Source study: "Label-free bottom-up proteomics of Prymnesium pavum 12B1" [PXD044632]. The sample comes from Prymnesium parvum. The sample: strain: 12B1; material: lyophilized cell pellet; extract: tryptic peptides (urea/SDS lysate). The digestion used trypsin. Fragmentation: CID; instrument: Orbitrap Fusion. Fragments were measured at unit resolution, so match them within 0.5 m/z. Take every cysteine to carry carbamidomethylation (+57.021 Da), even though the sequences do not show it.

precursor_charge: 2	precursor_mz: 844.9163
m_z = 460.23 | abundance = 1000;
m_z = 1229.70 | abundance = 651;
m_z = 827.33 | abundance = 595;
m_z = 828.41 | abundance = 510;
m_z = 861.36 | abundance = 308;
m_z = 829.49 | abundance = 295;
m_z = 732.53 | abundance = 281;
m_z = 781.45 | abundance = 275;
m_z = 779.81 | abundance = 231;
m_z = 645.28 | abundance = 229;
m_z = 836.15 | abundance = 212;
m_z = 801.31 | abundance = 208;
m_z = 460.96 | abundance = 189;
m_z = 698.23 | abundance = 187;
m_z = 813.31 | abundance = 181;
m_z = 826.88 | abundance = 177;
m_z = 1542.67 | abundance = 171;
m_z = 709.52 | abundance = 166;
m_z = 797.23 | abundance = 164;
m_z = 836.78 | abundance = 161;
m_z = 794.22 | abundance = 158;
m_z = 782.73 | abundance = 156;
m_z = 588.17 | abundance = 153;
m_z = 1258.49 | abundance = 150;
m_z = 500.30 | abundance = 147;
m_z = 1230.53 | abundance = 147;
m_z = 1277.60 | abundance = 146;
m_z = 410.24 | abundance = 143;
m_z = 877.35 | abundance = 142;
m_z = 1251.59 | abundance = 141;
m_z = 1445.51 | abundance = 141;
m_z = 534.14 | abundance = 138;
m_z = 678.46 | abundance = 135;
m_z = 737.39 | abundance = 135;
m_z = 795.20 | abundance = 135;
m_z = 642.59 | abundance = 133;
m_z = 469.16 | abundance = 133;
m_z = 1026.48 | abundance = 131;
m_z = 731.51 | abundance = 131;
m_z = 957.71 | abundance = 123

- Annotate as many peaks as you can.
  {"460.23": "y4", "588.17": "y5 +Q", "645.28": "y6 +G", "861.36": "y8 +ES", "500.30": "b5", "1229.70": "b12", "1542.67": "b15 +PSE", "1258.49": "y12-H2O", "698.23": "b7-NH3", "1026.48": "b10-H2O", "836.15": "precursor-H2O 2+", "1230.53": "b12 M+1"}

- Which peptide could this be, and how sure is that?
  {"VAELSSQIESGQPSEK": "secure"}

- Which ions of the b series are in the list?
  b5, b12 and b15.

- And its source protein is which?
  GRIP domain-containing protein (AB1Y20_013223, A0AB34IKW1), residues 548 to 563.

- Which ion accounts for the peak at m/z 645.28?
  m/z 645.28 corresponds to y6, i.e. the last 6 residues (GQPSEK), charge 1+.